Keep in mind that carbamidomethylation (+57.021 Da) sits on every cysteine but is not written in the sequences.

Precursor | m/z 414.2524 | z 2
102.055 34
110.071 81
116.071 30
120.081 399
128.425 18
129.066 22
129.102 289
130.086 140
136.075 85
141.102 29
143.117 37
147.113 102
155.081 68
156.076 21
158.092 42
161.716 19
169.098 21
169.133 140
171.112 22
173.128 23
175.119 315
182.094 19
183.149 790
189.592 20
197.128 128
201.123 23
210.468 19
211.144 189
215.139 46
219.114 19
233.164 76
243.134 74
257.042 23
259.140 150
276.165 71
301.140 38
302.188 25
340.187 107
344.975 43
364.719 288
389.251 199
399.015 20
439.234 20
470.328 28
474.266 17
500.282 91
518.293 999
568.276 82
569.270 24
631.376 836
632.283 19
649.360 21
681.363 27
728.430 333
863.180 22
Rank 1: VPIEITR
Conf.: near certain
Competing matches: none
Calculated monoisotopic mass: 826.4913 Da | Error: -1.2 ppm | Matched intensity: 71% | Backbone bonds with an ion: 6 of 6 | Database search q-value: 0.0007 | Protein: Uncharacterized protein (PHATRDRAFT_48404, B7G707) | Protein positions: 305-311 | Protein's organism: Phaeodactylum tricornutum | Precursor neutral mass: 826.490 Da | Stretches of unproven order: none
Peak assignments: y1 at 175.119 | y2 at 276.165 | y3 at 389.251 | y4 at 518.293 | y5 at 631.376 | y6 at 728.430 | y6++ at 364.719 | b2 at 197.128 | y1-NH3 at 158.092 | y2-NH3 at 259.140 | y4-H2O at 500.282 | a2 at 169.133 | internal-PI-CO at 183.149 | internal-PI at 211.144 | internal-IT at 215.139 | internal-IE at 243.134 | internal-PIE at 340.187 | imm. E at 102.055

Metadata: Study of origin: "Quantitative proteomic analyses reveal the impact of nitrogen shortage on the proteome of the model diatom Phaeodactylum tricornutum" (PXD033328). The sample analysed here came from Phaeodactylum tricornutum. Enzyme used for proteolysis: trypsin. The instrument was Q Exactive HF, and the fragmentation method was HCD.